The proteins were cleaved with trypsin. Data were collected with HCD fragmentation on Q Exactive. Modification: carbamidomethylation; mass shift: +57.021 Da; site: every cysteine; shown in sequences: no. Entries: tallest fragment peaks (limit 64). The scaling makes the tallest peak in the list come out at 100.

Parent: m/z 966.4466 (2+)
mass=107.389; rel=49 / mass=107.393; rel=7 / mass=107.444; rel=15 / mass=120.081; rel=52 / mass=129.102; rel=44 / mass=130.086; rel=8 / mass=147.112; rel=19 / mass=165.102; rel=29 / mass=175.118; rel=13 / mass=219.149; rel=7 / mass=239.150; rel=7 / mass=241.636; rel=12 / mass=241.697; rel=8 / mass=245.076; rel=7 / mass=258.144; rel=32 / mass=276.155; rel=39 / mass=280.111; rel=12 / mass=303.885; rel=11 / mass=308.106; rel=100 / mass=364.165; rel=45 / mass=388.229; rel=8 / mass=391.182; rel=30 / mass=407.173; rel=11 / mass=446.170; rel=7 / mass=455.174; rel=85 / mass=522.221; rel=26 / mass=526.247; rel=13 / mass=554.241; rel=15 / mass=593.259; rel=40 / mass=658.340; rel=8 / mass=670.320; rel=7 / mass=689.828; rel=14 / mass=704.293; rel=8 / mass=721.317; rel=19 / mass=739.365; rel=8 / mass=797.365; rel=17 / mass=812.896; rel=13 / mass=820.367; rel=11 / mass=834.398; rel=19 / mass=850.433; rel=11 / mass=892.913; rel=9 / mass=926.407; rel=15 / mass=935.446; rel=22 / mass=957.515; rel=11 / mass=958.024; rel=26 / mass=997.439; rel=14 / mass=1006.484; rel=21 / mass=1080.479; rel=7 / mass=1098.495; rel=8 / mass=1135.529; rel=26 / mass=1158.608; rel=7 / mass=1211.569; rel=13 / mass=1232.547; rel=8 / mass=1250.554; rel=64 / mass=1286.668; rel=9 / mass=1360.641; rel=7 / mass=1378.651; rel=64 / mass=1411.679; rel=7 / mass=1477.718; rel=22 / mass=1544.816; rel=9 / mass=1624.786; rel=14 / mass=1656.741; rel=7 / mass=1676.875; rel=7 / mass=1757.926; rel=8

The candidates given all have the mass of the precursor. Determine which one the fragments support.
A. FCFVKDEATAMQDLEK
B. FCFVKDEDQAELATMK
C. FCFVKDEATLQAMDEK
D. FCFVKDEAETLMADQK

The answer is C, FCFVKDEATLQAMDEK. Matches (b and y ions) = 22 for A, 16 for B, 28 for C and 18 for D.

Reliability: secure, 99%
Ion assignments: {"y1": 147.112, "y2": 276.155, "y3": 391.182, "y4": 522.221, "y5": 593.259, "y6": 721.317, "y7": 834.398, "y8": 935.446, "y9": 1006.484, "y10": 1135.529, "y11": 1250.554, "y12": 1378.651, "y12^2": 689.828, "y13": 1477.718, "y13^2": 739.365, "y14": 1624.786, "y14^2": 812.896, "y15^2": 892.913, "b2": 308.106, "b3": 455.174, "b4": 554.241, "b6": 797.365, "b7": 926.407, "b8": 997.439, "b9": 1098.495, "b10": 1211.569, "b11^2": 670.320, "b14": 1656.741, "y1-H2O": 129.102, "y1-NH3": 130.086, "y2-H2O": 258.144, "y6-NH3": 704.293, "y11-H2O": 1232.547, "y12-H2O": 1360.641, "b9-H2O": 1080.479, "b14-NH3^2": 820.367, "a2": 280.111, "a4": 526.247, "internal DE": 245.076, "internal CFV": 407.173, "internal QAMD": 446.170, "immonium F": 120.081}